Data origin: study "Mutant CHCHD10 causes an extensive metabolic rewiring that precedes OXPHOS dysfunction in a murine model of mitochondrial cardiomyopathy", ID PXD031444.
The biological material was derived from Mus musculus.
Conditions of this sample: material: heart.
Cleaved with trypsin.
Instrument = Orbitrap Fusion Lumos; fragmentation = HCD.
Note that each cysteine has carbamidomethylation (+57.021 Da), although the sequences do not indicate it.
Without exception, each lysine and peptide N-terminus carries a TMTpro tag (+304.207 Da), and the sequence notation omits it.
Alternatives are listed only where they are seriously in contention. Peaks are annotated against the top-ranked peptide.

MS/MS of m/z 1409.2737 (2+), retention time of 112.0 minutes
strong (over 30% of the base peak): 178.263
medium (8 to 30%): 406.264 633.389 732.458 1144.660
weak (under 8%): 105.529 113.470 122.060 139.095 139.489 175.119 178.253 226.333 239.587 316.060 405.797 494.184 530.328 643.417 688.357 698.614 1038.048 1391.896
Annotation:
175.119,y_1 +R
530.328,y_4 +LLE
643.417,y_5 +I
1144.660,y_10
406.264,b_1 +T
633.389,b_4 +IGG
732.458,b_5 +V
Peptide: TIGGVISSPELAEDLTGTEILLER
Certainty: 90%
PTMs: only the fixed ones
Molecular formula: C117[13C]7H210N28[15N]2O43
Cleavages seen: 7 of 23
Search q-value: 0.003
Protein: Spectrin alpha chain, erythrocytic 1 (Spta1, P08032)
Location: 1305-1328
Measured neutral mass: 2816.533 Da